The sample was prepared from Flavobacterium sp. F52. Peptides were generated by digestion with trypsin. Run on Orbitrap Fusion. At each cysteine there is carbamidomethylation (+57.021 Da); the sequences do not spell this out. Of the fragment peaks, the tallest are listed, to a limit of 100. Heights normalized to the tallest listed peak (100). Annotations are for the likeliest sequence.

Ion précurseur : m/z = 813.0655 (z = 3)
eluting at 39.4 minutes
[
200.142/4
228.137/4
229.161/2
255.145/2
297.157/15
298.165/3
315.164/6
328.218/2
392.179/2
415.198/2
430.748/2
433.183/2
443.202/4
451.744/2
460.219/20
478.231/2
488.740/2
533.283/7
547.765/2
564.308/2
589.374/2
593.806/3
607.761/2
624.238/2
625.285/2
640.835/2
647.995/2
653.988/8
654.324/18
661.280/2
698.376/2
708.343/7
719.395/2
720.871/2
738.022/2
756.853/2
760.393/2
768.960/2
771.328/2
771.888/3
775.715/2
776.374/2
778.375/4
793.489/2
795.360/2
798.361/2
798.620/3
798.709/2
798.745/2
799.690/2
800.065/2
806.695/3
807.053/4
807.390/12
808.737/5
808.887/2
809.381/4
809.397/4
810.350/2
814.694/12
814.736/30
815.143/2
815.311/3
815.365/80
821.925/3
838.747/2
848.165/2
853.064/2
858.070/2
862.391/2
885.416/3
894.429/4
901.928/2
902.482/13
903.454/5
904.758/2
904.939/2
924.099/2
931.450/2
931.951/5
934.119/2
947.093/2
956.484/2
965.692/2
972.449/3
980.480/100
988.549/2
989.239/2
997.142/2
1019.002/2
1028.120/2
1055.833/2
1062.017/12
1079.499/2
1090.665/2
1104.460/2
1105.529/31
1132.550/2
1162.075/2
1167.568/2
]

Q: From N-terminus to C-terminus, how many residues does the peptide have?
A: It contains 21 residues.

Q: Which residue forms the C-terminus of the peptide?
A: That is arginine (R).

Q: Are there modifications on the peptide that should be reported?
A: No, there is none to report.

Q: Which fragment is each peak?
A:
m/z 533.283: y4
m/z 902.482: y8
m/z 451.744: y8 2+
m/z 720.871: y12 2+
m/z 821.925: y14 2+ +TT
m/z 903.454: y15 2+ +Y
m/z 931.951: y16 2+ +G
m/z 980.480: y17 2+ +P
m/z 1062.017: y18 2+ +Y
m/z 708.343: y18 3+
m/z 1105.529: y19 2+ +S
m/z 1162.075: y20 2+ +L
m/z 228.137: b2 +NL
m/z 315.164: b3 +S
m/z 478.231: b4 +Y
m/z 795.360: b7 +PGY
m/z 894.429: y15-H2O 2+
m/z 297.157: b3-H2O
m/z 460.219: b4-H2O
m/z 200.142: a2
m/z 807.053: precursor-H2O 3+
m/z 807.390: precursor-NH3 3+

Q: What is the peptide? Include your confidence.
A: NLSYPGYTTYDFLPSGKPNFR
Conf.: near certain, 99%